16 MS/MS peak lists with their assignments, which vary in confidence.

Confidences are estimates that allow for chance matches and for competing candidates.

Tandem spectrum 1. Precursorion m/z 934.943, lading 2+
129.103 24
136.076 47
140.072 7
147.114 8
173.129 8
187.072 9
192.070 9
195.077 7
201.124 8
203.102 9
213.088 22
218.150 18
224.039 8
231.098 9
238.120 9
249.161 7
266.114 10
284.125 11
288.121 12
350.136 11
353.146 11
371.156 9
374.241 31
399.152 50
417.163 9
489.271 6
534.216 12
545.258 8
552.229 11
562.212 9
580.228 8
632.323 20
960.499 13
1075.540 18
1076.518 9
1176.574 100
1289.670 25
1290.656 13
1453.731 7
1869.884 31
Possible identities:
1. ETADYITDTNIE[Methyl]DGVAK - very likely, 90%
Formula: C79H125N19O33 | Protein: 5-amino-6-(5-phospho-D-ribitylamino)uracil phosphatase YcsE (ycsE, P42962) | Residues: 226-242 | Observed mass: 1867.871 Da | Stretches of unproven order: E1-T2, A3-D4, T9-I11, G14-V15
Peak assignments: 129.103 -> y1-18; 136.076 -> Y immonium; 147.114 -> y1; 187.072 -> int. AD; 201.124 -> y2-17; 203.102 -> a2; 213.088 -> b2-18; 218.150 -> y2; 231.098 -> b2; 284.125 -> b3-18; 288.121 -> int. TAD; 350.136 -> int. ADY; 374.241 -> y4; 399.152 -> b4-18; 417.163 -> b4; 489.271 -> y5; 552.229 -> a5; 562.212 -> b5-18; 580.228 -> b5; 632.323 -> y6; 960.499 -> y9; 1075.540 -> y10; 1176.574 -> y11; 1289.670 -> y12

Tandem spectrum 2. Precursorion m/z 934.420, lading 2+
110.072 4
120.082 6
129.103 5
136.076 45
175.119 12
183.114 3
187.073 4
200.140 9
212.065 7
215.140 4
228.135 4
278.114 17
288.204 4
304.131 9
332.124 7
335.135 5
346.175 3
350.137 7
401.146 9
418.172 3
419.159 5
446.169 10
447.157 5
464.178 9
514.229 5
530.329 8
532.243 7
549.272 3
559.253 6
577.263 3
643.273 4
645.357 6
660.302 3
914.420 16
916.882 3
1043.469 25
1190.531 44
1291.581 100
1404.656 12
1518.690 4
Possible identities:
1. EGYNITFEDGD[Dehydrated]DEILR - toss-up, 45%
2. EGYNITFED[Dehydrated]GDDEILR - toss-up, 45%
Same sequence; the site is what is uncertain.
Protein: Aryl-phospho-beta-D-glucosidase BglA (bglA, P42973) | Residues: 286-301 | Observed mass: 1866.825 Da
Peak assignments (best match): 120.082 -> F immonium; 136.076 -> Y immonium; 175.119 -> y1; 187.073 -> b2; 200.140 -> int. NI-28; 215.140 -> int. IT; 228.135 -> int. NI; 278.114 -> int. YN; 288.204 -> y2; 332.124 -> b3-18; 335.135 -> int. GYN; 350.137 -> b3; 446.169 -> b4-18; 447.157 -> b4-17; 464.178 -> b4; 530.329 -> y4; 559.253 -> b5-18; 577.263 -> b5; 645.357 -> y5; 660.302 -> b6-18; 914.420 -> y8; 1043.469 -> y9; 1190.531 -> y10; 1291.581 -> y11; 1404.656 -> y12; 1518.690 -> y13

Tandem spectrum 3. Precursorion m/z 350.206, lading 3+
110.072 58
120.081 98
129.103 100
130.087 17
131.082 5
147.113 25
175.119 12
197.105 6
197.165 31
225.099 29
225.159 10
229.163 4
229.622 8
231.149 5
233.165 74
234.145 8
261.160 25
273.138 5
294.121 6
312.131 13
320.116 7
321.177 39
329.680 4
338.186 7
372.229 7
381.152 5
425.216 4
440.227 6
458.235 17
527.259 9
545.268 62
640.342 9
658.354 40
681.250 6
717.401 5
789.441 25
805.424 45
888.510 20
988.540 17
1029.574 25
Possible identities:
1. KIFISHSSK at M+2 - near certain, 99%
Formula: C48H79N13O13 | Protein: Uncharacterized protein YddK (yddK, P96648) | Residues: 115-123 | Observed mass: 1047.596 Da (M+2 peak) | Stretches of unproven order: K1-I2
Peak assignments: 110.072 -> H immonium; 120.081 -> F immonium; 129.103 -> y1-18; 130.087 -> y1-17; 147.113 -> y1; 197.105 -> int. SH-28; 225.099 -> int. SH; 225.159 -> b2-17; 229.622 -> y4^2; 233.165 -> int. IF-28; 234.145 -> y2; 261.160 -> int. IF; 273.138 -> y5^2; 294.121 -> int. SHS-18; 312.131 -> int. SHS; 321.177 -> y3; 329.680 -> y6^2; 372.229 -> b3-17; 425.216 -> int. ISHS; 440.227 -> y4-18; 458.235 -> y4; 527.259 -> y5-18; 545.268 -> y5; 640.342 -> y6-18; 658.354 -> y6; 805.424 -> y7

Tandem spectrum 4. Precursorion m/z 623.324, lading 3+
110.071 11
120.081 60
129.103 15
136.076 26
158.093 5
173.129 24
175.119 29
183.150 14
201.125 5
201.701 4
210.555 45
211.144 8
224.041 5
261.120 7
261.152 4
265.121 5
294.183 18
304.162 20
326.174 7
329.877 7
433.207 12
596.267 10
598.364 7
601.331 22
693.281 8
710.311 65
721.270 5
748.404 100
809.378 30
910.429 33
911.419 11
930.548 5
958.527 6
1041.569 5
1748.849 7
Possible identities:
1. KPLDFFPLTVNYEER - near certain, 99%
Formula: C88H130N20O25 | Protein: Polyribonucleotide nucleotidyltransferase (pnp, P50849) | Residues: 52-66 | Observed mass: 1866.950 Da | Peptide ends: one end was not made by the enzyme | Stretches of unproven order: K1-F5, P7-L8
Peak assignments: 120.081 -> F immonium; 136.076 -> Y immonium; 158.093 -> y1-17; 173.129 -> int. TV-28; 175.119 -> y1; 183.150 -> int. PL-28; 201.125 -> int. TV; 211.144 -> int. PL; 304.162 -> y2; 326.174 -> int. PLD; 433.207 -> y3; 596.267 -> y4; 601.331 -> b5; 693.281 -> y5-17; 710.311 -> y5; 748.404 -> b6; 809.378 -> y6; 910.429 -> y7; 1041.569 -> b9-18

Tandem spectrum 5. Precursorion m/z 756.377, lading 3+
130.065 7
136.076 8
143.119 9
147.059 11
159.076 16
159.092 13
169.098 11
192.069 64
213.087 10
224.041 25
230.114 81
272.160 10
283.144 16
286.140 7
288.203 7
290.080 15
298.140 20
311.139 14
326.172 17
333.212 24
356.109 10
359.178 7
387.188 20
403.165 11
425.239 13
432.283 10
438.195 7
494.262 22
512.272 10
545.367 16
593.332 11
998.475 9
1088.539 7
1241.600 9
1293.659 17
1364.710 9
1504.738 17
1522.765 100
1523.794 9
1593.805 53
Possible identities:
1. TGIDC[+71.0371]LAPALGSVHGPYKGEPN - very likely, 90%
Protein: Probable fructose-bisphosphate aldolase (fbaA, P13243) | Residues: 168-189 | Observed mass: 2266.109 Da
Peak assignments: 136.076 -> Y immonium; 159.076 -> b2; 169.098 -> int. AP; 213.087 -> y2-17; 230.114 -> y2; 272.160 -> b3; 286.140 -> int. GID; 290.080 -> int. DC[+71.0371]; 359.178 -> int. C[+71.0371]LA; 387.188 -> b4; 403.165 -> int. IDC[+71.0371]; 998.475 -> y9; 1241.600 -> y12; 1522.765 -> y15; 1593.805 -> y16

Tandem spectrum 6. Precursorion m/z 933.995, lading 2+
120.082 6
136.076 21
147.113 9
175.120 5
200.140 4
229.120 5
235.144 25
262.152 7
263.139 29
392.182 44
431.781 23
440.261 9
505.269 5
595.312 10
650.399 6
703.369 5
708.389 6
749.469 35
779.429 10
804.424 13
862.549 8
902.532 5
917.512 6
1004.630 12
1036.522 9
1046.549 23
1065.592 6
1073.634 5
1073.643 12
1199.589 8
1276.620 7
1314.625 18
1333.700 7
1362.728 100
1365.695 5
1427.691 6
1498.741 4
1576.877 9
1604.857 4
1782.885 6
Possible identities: unassigned
Observed mass: 1865.975 Da

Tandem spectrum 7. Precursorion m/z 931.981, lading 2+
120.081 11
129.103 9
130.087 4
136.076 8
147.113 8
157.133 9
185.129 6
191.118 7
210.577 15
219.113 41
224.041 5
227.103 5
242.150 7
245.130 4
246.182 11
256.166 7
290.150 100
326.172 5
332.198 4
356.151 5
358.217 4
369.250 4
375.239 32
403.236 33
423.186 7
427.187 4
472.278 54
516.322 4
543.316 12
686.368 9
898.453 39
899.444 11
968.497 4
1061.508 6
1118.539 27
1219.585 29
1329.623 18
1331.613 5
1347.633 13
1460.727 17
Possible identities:
1. FAAIIQTGYPDE[Methyl]APEVK - very likely, 85%
Formula: C86H131N19O27 | Protein: Putative NAD(P)H nitroreductase YfhC (yfhC, O31571) | Residues: 166-182 | Observed mass: 1861.947 Da | Stretches of unproven order: F1-A2, P10-D11, P14-E15
Peak assignments: 120.081 -> F immonium; 129.103 -> y1-18; 130.087 -> y1-17; 136.076 -> Y immonium; 147.113 -> y1; 157.133 -> int. AI-28; 185.129 -> int. AI; 191.118 -> a2; 219.113 -> b2; 227.103 -> int. PE; 242.150 -> int. IQ; 246.182 -> y2; 256.166 -> int. AAI; 290.150 -> b3; 326.172 -> int. PEV; 369.250 -> int. AAII; 375.239 -> a4; 403.236 -> b4; 472.278 -> y4; 516.322 -> b5; 543.316 -> y5; 686.368 -> y6; 898.453 -> y8; 1061.508 -> y9; 1118.539 -> y10; 1219.585 -> y11; 1329.623 -> y12-18; 1347.633 -> y12; 1460.727 -> y13

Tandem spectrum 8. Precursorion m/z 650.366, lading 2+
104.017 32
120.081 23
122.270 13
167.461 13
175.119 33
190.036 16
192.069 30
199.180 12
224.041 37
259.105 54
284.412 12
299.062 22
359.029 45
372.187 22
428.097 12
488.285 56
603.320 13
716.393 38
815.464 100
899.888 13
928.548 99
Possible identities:
1. GSNLLVLDE[Methyl]GIR - very likely, 85%
Formula: C56H98N16O19 | Protein: UDP-N-acetylenolpyruvoylglucosamine reductase (murB, P18579) | Residues: 66-77 | Observed mass: 1298.717 Da | Stretches of unproven order: G1-N3, E9-I11
Peak assignments: 175.119 -> y1; 259.105 -> b3; 372.187 -> b4; 488.285 -> y4; 603.320 -> y5; 716.393 -> y6; 815.464 -> y7; 928.548 -> y8

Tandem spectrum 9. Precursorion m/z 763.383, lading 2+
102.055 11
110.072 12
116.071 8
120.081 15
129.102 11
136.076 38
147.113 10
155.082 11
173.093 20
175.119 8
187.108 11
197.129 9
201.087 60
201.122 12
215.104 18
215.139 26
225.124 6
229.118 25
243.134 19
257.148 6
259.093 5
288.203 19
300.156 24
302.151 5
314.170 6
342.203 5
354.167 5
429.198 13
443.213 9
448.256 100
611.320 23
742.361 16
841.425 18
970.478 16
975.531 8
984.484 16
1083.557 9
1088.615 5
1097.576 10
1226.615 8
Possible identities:
1. AEVEIE[Methyl]VMYPGFK - toss-up, 55%
2. AEVE[Methyl]IEVMYPGFK - long shot, 35%
Same sequence; the site is what is uncertain.
Protein: Uncharacterized protein YqjE (yqjE, P54542) | Residues: 278-290 | Observed mass: 1524.751 Da
Peak assignments (best match): 102.055 -> E immonium; 120.081 -> F immonium; 129.102 -> y1-18; 136.076 -> Y immonium; 147.113 -> y1; 155.082 -> int. PG; 173.093 -> a2; 201.087 -> b2; 201.122 -> int. EV-28; 215.139 -> int. EI-28; 225.124 -> int. EI-18; 229.118 -> int. EV; 243.134 -> int. EI; 257.148 -> int. IE[Methyl]; 300.156 -> b3; 302.151 -> int. PGF; 342.203 -> int. VEI; 429.198 -> b4; 448.256 -> y4; 611.320 -> y5; 742.361 -> y6; 841.425 -> y7; 984.484 -> y8; 1097.576 -> y9; 1226.615 -> y10

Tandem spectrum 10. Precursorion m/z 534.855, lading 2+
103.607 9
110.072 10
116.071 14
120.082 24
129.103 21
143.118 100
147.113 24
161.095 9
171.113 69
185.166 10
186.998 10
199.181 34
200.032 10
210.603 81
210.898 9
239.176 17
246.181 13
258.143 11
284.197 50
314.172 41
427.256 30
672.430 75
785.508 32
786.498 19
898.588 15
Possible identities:
1. GLLIGIE[Methyl]LVK - very likely, 85%
Formula: C51H93N11O13 | Protein: Uncharacterized aminotransferase YhxA (yhxA, P33189) | Residues: 373-382 | Observed mass: 1067.695 Da | Stretches of unproven order: G1-L2, G5-L8
Peak assignments: 129.103 -> y1-18; 143.118 -> a2; 147.113 -> y1; 171.113 -> b2; 246.181 -> y2; 284.197 -> b3; 314.172 -> int. GIE[Methyl]; 427.256 -> int. IGIE[Methyl]; 672.430 -> y6; 785.508 -> y7; 898.588 -> y8

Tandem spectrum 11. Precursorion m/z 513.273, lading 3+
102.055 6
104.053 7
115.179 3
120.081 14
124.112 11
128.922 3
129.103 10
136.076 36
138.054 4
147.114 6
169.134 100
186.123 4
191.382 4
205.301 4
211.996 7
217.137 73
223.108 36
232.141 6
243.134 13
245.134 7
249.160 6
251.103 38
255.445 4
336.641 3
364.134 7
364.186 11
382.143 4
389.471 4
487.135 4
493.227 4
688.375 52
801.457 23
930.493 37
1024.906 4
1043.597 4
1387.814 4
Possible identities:
1. IMSYIEIGKQE[Methyl]GR - very likely, 85%
2. IMSYIEIGK[Methyl]QEGR - long shot, 5%
Same sequence; the site is what is uncertain.
Formula: C67H112N18O21S | Protein: 1-pyrroline-5-carboxylate dehydrogenase 2 (putC, P94391) | Residues: 371-383 | Observed mass: 1536.797 Da | Stretches of unproven order: I1-M2, S3-Y4, G8-E11, G12-R13
Peak assignments (best match): 102.055 -> E immonium; 104.053 -> M immonium; 136.076 -> Y immonium; 186.123 -> int. GK; 217.137 -> a2; 223.108 -> int. SY-28; 232.141 -> y2; 243.134 -> int. IE; 245.134 -> b2; 251.103 -> int. SY; 364.134 -> int. MSY-18; 364.186 -> int. SYI; 382.143 -> int. MSY; 493.227 -> int. SYIE; 688.375 -> y6; 801.457 -> y7; 930.493 -> y8; 1043.597 -> y9

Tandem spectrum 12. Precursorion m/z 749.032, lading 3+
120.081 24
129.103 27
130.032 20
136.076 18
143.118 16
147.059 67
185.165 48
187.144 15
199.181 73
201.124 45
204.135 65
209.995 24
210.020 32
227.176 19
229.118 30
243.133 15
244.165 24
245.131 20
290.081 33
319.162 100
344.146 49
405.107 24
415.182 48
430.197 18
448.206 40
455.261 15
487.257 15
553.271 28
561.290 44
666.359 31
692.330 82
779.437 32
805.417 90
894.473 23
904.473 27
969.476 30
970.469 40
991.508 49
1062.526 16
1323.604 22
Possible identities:
1. LLGGGGPNIDC[+71.0371]DASVLMLEN[+0.9840]GK - very likely, 90%
Protein: Stress response protein SCP2 (yceC, P81100) | Residues: 42-63 | Observed mass: 2244.074 Da
Peak assignments: 129.103 -> y1-18; 199.181 -> a2; 201.124 -> int. ID-28; 204.135 -> y2; 227.176 -> b2; 229.118 -> int. ID; 243.133 -> int. LE; 245.131 -> int. LM; 290.081 -> int. DC[+71.0371]; 319.162 -> y3; 405.107 -> int. DC[+71.0371]D; 415.182 -> int. LEN[+0.9840]G; 430.197 -> y4-18; 448.206 -> y4; 455.261 -> b6; 487.257 -> y9-18^2; 561.290 -> y5; 666.359 -> b8; 692.330 -> y6; 779.437 -> b9; 805.417 -> y7; 894.473 -> b10; 904.473 -> y8; 991.508 -> y9; 1323.604 -> b14-18

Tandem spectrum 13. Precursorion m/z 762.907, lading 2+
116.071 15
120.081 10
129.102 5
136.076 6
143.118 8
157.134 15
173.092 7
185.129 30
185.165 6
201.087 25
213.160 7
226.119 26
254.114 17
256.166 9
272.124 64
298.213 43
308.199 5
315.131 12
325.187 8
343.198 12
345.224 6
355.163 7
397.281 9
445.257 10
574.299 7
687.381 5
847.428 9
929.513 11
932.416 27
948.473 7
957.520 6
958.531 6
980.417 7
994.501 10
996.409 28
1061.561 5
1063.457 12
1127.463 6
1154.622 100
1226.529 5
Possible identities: no peptide assigned
Observed mass: 1523.799 Da

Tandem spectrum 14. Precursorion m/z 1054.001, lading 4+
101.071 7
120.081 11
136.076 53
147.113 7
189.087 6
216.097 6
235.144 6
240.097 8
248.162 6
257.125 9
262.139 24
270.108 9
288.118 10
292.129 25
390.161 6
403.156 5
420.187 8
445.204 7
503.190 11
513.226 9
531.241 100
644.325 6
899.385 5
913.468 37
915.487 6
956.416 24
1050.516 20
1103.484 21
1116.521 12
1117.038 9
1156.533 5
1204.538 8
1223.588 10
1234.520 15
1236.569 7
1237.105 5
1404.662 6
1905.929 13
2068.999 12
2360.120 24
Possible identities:
1. STNSMINTGSAASIVYQQGAYYAN[Ammonia-loss]GEFIQIHPTAIPGDDK - long shot, 25%
2. STNSMINTGSAASIVYQQGAYYANGEFIQ[Ammonia-loss]IHPTAIPGDDK - long shot, 10%
Same sequence; the site is what is uncertain.
Observed mass: 4211.975 Da
Peak assignments (best match): 101.071 -> Q immonium; 120.081 -> F immonium; 136.076 -> Y immonium; 147.113 -> y1; 189.087 -> b2; 216.097 -> int. TN; 257.125 -> int. QQ; 262.139 -> y2; 270.108 -> int. PGD; 292.129 -> int. YQ; 390.161 -> b4; 420.187 -> int. YQQ; 503.190 -> b5-18; 513.226 -> y5-18; 531.241 -> y5; 644.325 -> y6; 913.468 -> y9; 1050.516 -> y10; 1116.521 -> y20^2; 1204.538 -> b13-18; 1905.929 -> y18; 2068.999 -> y19; 2360.120 -> y22

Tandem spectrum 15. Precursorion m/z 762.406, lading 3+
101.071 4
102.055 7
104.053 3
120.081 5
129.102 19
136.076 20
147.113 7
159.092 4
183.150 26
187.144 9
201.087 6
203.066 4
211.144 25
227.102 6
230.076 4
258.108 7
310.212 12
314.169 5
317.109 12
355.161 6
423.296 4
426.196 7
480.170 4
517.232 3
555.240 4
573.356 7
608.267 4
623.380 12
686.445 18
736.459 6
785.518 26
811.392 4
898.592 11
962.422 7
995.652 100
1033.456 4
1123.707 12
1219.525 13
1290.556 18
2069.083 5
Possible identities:
1. SN[Deamidated]NYKPEQAEGAPLVIAEILK - very likely, 95%
Formula: C102H165N25O34 | Protein: Uncharacterized protein YpgR (ypgR, P54169) | Residues: 28-48 | Observed mass: 2284.196 Da | Stretches of unproven order: S1-N2, P6-Q8, A17-E18
Peak assignments: 101.071 -> Q immonium; 102.055 -> E immonium; 129.102 -> y1-18; 136.076 -> Y immonium; 147.113 -> y1; 183.150 -> int. PL-28; 187.144 -> y3^2; 201.087 -> int. AE; 203.066 -> b2; 211.144 -> int. PL; 227.102 -> int. PE; 230.076 -> int. N[Deamidated]N; 258.108 -> int. EQ; 310.212 -> int. PLV; 314.169 -> int. IAE; 317.109 -> b3; 355.161 -> int. PEQ; 423.296 -> int. PLVI; 426.196 -> int. PEQA; 480.170 -> b4; 517.232 -> b9^2; 555.240 -> int. PEQAE; 573.356 -> y5; 608.267 -> b5; 623.380 -> int. PLVIAE; 686.445 -> y6; 785.518 -> y7; 898.592 -> y8; 962.422 -> b8; 995.652 -> y9; 1033.456 -> b9; 1123.707 -> y11; 1219.525 -> b11; 1290.556 -> b12

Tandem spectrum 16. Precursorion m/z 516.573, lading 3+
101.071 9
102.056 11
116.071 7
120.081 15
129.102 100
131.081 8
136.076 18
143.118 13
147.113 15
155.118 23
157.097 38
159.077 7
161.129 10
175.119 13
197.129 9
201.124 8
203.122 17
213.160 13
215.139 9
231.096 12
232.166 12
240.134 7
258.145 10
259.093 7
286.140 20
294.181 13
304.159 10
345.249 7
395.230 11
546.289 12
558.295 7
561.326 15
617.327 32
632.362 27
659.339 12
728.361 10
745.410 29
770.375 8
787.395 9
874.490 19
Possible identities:
1. VMDE[Methyl]NSAQTYTFK - toss-up, 45%
2. VMD[Methyl]ENSAQTYTFK - long shot, 25%
Same sequence; the site is what is uncertain.
Observed mass: 1546.697 Da
Peak assignments (best match): 101.071 -> Q immonium; 120.081 -> F immonium; 129.102 -> y1-18; 136.076 -> Y immonium; 147.113 -> y1; 203.122 -> a2; 294.181 -> y2; 395.230 -> y3; 558.295 -> y4; 659.339 -> y5; 770.375 -> y6-17; 787.395 -> y6

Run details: Biological source: Bacillus subtilis subsp. subtilis str. 168. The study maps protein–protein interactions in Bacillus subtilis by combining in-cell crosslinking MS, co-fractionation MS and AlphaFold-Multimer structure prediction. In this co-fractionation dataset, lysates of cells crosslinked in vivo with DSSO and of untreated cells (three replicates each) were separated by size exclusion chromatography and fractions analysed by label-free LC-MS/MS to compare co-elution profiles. Protease for the digest: trypsin. The spectra were recorded on Q Exactive.